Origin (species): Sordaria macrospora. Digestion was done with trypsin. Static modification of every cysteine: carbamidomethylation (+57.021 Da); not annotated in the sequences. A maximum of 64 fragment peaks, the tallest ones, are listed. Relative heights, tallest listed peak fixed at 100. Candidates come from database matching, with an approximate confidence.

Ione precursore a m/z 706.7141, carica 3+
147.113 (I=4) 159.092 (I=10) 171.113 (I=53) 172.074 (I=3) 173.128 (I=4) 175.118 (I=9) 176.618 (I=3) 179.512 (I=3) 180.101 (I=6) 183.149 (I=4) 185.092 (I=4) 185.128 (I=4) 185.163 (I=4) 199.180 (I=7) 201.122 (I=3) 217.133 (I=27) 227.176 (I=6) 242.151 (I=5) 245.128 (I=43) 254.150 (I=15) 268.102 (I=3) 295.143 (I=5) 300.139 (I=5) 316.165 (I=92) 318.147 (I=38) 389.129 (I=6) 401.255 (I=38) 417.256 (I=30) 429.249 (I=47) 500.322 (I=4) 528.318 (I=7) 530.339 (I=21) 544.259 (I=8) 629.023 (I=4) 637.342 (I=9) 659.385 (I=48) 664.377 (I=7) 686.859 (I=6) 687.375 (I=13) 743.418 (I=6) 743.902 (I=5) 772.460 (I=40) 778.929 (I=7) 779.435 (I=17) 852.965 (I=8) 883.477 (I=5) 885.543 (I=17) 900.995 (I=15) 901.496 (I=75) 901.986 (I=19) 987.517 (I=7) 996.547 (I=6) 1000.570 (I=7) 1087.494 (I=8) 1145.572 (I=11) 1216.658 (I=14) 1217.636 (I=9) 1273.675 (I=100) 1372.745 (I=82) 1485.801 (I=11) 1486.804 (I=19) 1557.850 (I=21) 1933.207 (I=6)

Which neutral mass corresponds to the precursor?
Subtract 1.00728 from the m/z and multiply the result by 3: 2117.120 Da.

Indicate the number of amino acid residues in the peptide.
Length: 20 residues.

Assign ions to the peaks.
147.113 = y1; 171.113 = b2; 185.128 = AI internal; 199.180 = II-CO internal; 217.133 = PF-CO internal; 227.176 = II internal; 245.128 = PF internal; 254.150 = b3-CH4SO; 300.139 = b3-H2O; 316.165 = PFA internal; 318.147 = b3; 389.129 = GSED internal; 417.256 = y4; 429.249 = PFAI internal; 528.318 = PFAIV internal; 530.339 = y5; 544.259 = b5-H2O; 637.342 = y12^2+; 659.385 = y6; 743.418 = y14^2+; 772.460 = y7; 778.929 = y15^2+; 885.543 = y8; 900.995 = y17^2+; 1000.570 = y9; 1216.658 = y11; 1273.675 = y12; 1372.745 = y13; 1485.801 = y14; 1486.804 = y14 iso1

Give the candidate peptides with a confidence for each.
* GLM[Oxidation]PFAIVGSEDIIEIGGRK (99%)